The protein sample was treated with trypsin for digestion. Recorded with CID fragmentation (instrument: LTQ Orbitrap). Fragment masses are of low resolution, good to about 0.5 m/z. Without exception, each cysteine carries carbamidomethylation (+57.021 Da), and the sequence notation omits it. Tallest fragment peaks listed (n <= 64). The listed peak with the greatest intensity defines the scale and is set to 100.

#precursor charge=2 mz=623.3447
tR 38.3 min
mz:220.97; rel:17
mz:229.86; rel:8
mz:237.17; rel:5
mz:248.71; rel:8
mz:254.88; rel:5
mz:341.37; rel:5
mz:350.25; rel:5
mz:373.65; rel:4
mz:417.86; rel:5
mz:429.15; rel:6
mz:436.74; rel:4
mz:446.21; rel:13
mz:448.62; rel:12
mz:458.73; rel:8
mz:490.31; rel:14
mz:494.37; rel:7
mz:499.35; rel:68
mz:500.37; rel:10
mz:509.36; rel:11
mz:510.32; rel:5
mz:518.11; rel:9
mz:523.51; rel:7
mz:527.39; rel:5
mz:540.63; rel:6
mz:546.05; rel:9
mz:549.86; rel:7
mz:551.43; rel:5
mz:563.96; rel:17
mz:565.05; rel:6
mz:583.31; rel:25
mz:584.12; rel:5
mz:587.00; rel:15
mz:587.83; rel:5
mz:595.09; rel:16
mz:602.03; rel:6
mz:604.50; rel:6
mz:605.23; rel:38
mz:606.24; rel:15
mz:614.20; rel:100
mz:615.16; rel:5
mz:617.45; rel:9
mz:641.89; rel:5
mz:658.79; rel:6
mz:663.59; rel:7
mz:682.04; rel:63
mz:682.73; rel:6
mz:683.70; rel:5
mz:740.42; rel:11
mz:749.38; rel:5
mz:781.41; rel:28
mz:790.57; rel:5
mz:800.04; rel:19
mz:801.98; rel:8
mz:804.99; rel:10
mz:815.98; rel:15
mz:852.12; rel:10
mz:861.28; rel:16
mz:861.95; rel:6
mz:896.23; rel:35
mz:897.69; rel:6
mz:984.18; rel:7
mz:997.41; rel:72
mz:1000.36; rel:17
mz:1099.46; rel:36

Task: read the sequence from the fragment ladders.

The uncharged mass of the precursor at m/z 623.3447 (2+) is 1244.675 Da.

The y series is read from the C-terminus and starts from water plus a proton (19.018):
y? 446.21: +427.19 = a stretch of undetermined residues
y? 583.31: +137.10 = H
y? 682.04: +98.73 = V
y? 781.41: +99.37 = V
y? 896.23: +114.82 = D
y? 997.41: +101.18 = T
Mass difference, last y ion to MH+: 248.27 = perhaps F + T, or M(+15.99) + T (order unknown)

Stepping through the b ions from the N-terminus, beginning from a proton (1.007):
b? 800.04: +799.03 = a stretch of undetermined residues
b? 1000.36: +200.32 = perhaps A + E, or L/I + S, or T + V (order unknown)
b? 1099.46: +99.10 = V
Beyond the last b ion, up to the whole peptide (MH+, less water): 128.21 = K/Q

These steps get as far as [gap 248.27]TDVVH[gap 200.32]V(K/Q), leaving the gaps open.

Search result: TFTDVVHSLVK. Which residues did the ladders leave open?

248.27: TF, 248.116 by calculation
200.32: SL, 200.116 by calculation
Calculated mass 1244.676 Da; observed 1244.675 Da.

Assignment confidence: secure
Assigned peaks: 446.21 [y4+], 583.31 [y5+], 682.04 [y6+], 781.41 [y7+], 896.23 [y8+], 448.62 [y8++], 997.41 [y9+], 499.35 [y9++], 800.04 [b7+], 1000.36 [b9+], 1099.46 [b10+], 429.15 [y4-NH3+], 490.31 [y9-H2O++], 546.05 [b5-H2O+], 220.97 [a2+], 563.96 [b5+ or y10-H2O++], 614.20 [p-H2O++], 584.12 [y5+ M+1]